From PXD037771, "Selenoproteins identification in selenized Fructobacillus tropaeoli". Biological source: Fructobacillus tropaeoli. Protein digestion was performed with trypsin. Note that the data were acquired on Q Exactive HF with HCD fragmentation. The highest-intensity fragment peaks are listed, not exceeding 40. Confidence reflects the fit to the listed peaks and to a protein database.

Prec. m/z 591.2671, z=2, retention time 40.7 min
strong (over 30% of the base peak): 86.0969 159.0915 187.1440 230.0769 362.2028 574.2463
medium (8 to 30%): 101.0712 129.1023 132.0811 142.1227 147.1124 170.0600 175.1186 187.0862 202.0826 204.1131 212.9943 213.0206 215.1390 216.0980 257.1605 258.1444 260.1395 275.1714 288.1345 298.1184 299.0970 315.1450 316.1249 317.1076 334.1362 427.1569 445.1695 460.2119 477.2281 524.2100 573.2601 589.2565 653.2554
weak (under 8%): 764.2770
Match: LTWQESM[Oxidation]DR
Confidence in the match: almost certain
Elemental formula: C49H76N14O18S
Calculated mass: 1180.5183 Da
From protein: Aspartate--tRNA(Asp/Asn) ligase (aspS, A0ABM9MLX5)
Position in protein: 275-283
Stretches of unproven order: L1-T2, W3-Q4, S6-D8
Marked peaks: y1 at 175.1186 | y4 at 524.2100 | y5 at 653.2554 | b2 at 215.1390 | y4-CH4SO at 460.2119 | y5-CH4SO at 589.2565 | y6-NH3 at 764.2770 | a2 at 187.1440 | Imm-L/I at 86.0969 | Imm-Q at 101.0712 | Imm-W at 159.0915